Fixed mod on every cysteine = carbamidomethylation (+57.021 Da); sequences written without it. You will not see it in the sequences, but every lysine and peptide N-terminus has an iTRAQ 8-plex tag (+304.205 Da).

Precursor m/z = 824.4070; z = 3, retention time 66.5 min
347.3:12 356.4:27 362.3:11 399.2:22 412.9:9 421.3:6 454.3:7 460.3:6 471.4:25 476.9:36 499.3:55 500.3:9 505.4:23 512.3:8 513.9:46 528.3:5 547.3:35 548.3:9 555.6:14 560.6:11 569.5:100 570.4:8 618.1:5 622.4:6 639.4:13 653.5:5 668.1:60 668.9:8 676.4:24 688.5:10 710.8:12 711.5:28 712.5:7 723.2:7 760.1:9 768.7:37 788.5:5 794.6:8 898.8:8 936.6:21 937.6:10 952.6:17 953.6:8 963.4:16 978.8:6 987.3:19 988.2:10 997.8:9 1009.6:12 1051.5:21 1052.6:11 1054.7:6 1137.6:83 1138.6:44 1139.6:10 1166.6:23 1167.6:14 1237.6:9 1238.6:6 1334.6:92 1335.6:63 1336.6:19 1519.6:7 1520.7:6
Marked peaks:
mz,ion
347.3,y3 +GDR
460.3,y4 +I
547.3,y5 +S
676.4,y6 +E
936.6,y8 +IF
1051.5,y9 +D
1166.6,y10 +D
1237.6,y11 +A
1334.6,y12 +P
668.1,y12^2
1519.6,y14 +GQ
987.3,y18^2
362.3,b1 +G
499.3,b2 +H
711.5,b4 +PD
356.4,b4^2
412.9,b5^2 +L
952.6,b6 +Q
476.9,b6^2
1009.6,b7 +G
505.4,b7^2
1137.6,b8 +Q
569.5,b8^2
618.1,b9^2 +P
653.5,b10^2 +A
710.8,b11^2 +D
768.7,b12^2 +D
898.8,b14^2 +IF
963.4,b15^2 +E
471.4,a2
500.3,b2 13C
548.3,y5 13C
712.5,b4 13C
937.6,y8 13C
953.6,b6 13C
1052.6,y9 13C
1138.6,b8 13C
1167.6,y10 13C
1238.6,y11 13C
1335.6,y12 13C
1520.7,y14 13C
Sequence: GHPDLQGQPADDIFESIGDR (confidence 0.99)
Formula: C99[13C]7H163N30[15N]O37
Monoisotopic mass: 2470.2031 Da
Explained intensity: 80%
Bond coverage: 15 of 19
Measured neutral mass: 2470.199 Da
Order taken from the database: P3-D4, I13-F14, G18-R20

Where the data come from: Species sampled: Rattus rattus. Sample conditions: material: INS-1E insulinoma cells; strain: INS-1E. Cleavage enzyme: trypsin. Spectra were acquired by CID fragmentation; the instrument was LTQ Orbitrap Velos. Fragment masses are of low resolution, good to about 0.5 m/z.